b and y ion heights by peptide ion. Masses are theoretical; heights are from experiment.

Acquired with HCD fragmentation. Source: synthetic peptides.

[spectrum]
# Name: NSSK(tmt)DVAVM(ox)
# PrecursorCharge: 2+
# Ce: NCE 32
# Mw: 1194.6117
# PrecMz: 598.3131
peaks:
166.053:100 = y1
202.082:6 = b2
265.122:56 = y2
336.159:14 = y3
381.203:7 = b5++
430.737:6 = b6++
435.227:6 = y4
466.256:13 = b7++
515.790:5 = b8++
646.372:11 = b4
761.399:57 = b5
860.468:55 = b6
907.512:2 = y6
931.505:89 = b7
994.544:4 = y7
1030.573:34 = b8

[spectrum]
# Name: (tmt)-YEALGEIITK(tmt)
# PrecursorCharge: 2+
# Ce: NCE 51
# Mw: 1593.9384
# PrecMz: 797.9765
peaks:
376.276:17 = y1
393.234:52 = b1
477.323:15 = y2
522.276:100 = b2
590.407:5 = y3
593.313:47 = b3
703.492:1 = y4
706.397:17 = b4
763.419:22 = b5
892.461:14 = b6

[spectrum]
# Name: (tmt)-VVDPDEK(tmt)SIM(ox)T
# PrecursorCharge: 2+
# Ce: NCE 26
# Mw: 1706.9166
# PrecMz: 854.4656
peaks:
329.239:14 = b1
428.307:10 = b2
543.334:100 = b3
621.361:10 = b7++
664.877:10 = b8++
721.419:29 = b9++
755.414:19 = b5
794.936:24 = b10++
884.456:5 = b6
953.518:19 = y6
1165.597:71 = y8
1280.624:10 = y9
1379.693:14 = y10

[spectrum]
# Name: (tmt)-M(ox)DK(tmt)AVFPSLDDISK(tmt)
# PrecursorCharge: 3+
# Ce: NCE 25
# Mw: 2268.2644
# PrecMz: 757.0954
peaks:
376.276:8 = y1
377.206:2 = b1
425.249:2 = b3++
460.767:6 = b4++
463.308:28 = y2
492.233:10 = b2
510.302:41 = b5++
552.311:31 = y8++
576.392:26 = y3
583.836:100 = b6++
625.845:17 = y9++
632.362:8 = b7++
675.878:11 = b8++
691.419:28 = y4
732.420:20 = b9++
789.934:32 = b10++
806.446:22 = y5
847.447:39 = b11++
889.527:23 = y12++
903.989:22 = b12++
919.530:7 = y6
920.528:5 = b4
947.040:4 = y13++
947.505:9 = b13++
1006.562:7 = y7
1019.596:10 = b5
1103.615:60 = y8
1166.664:15 = b6
1250.683:18 = y9
1349.751:2 = y10
1350.749:2 = b8
1420.788:2 = y11

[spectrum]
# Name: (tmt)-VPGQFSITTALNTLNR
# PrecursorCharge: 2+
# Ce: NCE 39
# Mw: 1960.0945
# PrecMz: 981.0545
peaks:
175.119:13 = y1
289.162:3 = y2
329.239:100 = b1
402.246:2 = y3
426.291:2 = b2
483.313:3 = b3
503.294:4 = y4
611.371:6 = b4
617.337:4 = y5
730.421:5 = y6
758.440:3 = b5
801.458:5 = y7
845.472:4 = b6
902.505:5 = y8
958.556:2 = b7
1003.553:11 = y9
1059.604:1 = b8
1116.637:5 = y10
1160.651:1 = b9
1203.669:9 = y11
1350.738:5 = y12
1535.818:2 = y14
1632.870:21 = y15

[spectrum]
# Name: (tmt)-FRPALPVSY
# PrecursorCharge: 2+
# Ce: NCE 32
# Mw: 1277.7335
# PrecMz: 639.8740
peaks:
182.081:31 = y1
269.113:63 = y2
351.218:9 = b4++
368.182:2 = y3
377.239:5 = b1
407.760:28 = b5++
456.287:100 = b6++
465.234:38 = y4
505.821:93 = b7++
533.340:13 = b2
549.337:67 = b8++
578.318:3 = y5
630.393:2 = b3
701.430:11 = b4
746.408:3 = y7
814.514:66 = b5
902.509:4 = y8
911.566:2 = b6
1010.635:37 = b7
1097.667:8 = b8

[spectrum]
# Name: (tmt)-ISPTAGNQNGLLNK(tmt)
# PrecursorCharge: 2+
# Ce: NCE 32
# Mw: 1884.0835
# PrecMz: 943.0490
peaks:
343.254:100 = b1
376.276:64 = y1
430.286:100 = b2
490.319:59 = y2
527.339:2 = b3
603.403:43 = y3
628.387:22 = b4
699.424:22 = b5
716.487:9 = y4
728.409:15 = y12++
756.445:11 = b6
771.925:13 = y13++
773.508:33 = y5
870.488:20 = b7
887.551:32 = y6
998.547:18 = b8
1015.610:15 = y7
1112.590:16 = b9
1129.653:10 = y8
1169.611:17 = b10
1186.674:28 = y9
1257.711:17 = y10
1282.695:16 = b11
1358.759:6 = y11
1395.779:14 = b12
1455.812:38 = y12
1509.822:10 = b13
1542.844:37 = y13

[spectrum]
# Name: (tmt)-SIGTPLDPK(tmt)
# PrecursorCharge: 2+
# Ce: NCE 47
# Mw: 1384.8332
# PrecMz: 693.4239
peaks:
317.202:71 = b1
376.276:26 = y1
430.286:15 = b2
473.328:100 = y2
487.308:25 = b3
588.355:15 = y3
798.492:3 = y5
913.519:4 = b7

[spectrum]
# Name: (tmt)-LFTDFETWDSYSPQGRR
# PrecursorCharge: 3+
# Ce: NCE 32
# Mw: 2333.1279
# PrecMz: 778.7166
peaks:
175.119:17 = y1
307.180:8 = y5++
343.254:13 = b1
350.696:6 = y6++
388.242:1 = y3
432.228:2 = y7++
475.744:100 = y8++
490.323:6 = b2
533.257:4 = y9++
591.370:4 = b3
613.353:4 = y5
676.821:16 = y11++
700.385:3 = y6
706.397:38 = b4
814.876:32 = y13++
853.466:9 = b5
872.390:1 = y14++
922.914:3 = y15++
950.480:5 = y8
982.508:14 = b6
996.448:7 = y16++
1080.515:6 = b16++
1083.556:9 = b7
1384.662:8 = b9